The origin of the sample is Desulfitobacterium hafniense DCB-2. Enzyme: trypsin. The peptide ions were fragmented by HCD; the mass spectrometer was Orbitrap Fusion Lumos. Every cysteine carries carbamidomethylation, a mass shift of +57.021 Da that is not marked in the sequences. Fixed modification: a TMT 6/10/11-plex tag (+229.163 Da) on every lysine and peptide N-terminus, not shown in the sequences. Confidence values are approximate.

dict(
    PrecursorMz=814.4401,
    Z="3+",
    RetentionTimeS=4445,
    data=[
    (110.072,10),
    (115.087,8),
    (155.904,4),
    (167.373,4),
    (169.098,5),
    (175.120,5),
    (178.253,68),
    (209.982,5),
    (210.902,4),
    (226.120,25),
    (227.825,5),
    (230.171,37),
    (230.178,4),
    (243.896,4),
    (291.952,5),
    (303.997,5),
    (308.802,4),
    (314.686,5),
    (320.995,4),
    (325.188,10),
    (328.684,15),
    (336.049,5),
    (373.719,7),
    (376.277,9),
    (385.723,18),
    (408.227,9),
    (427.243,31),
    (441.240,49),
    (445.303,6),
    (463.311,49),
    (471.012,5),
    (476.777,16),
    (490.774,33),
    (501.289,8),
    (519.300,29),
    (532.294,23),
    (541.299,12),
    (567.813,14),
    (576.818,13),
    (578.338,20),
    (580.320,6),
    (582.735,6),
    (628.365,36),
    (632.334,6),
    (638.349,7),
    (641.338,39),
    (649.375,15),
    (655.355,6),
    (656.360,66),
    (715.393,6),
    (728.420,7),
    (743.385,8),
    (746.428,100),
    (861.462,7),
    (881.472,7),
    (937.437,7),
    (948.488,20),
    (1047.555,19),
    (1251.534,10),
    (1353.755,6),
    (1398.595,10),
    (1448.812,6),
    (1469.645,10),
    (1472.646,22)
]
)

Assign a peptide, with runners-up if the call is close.
  TTSHPQVTAELVSDPADSK: 99%

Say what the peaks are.
y5: 746.428
b4: 656.360
b6^2: 441.240
y2: 463.311
b10^2: 641.338
whole tag: 230.171
a4: 628.365
b7^2: 490.774
b3: 519.300
internal PQ: 226.120
b8-H2O^2: 532.294
y7: 948.488
y3: 578.338
y8: 1047.555
y4: 649.375
b4^2: 328.684
b9-H2O^2: 567.813
b9^2: 576.818
b8^2: 541.299
y4^2: 325.188
immonium H: 110.072
y1: 376.277
b3-H2O: 501.289
y6: 861.462
y5^2: 373.719
y5-H2O: 728.420
b6: 881.472
b4-H2O: 638.349
b10-H2O^2: 632.334
y2-H2O: 445.303
internal PA: 169.098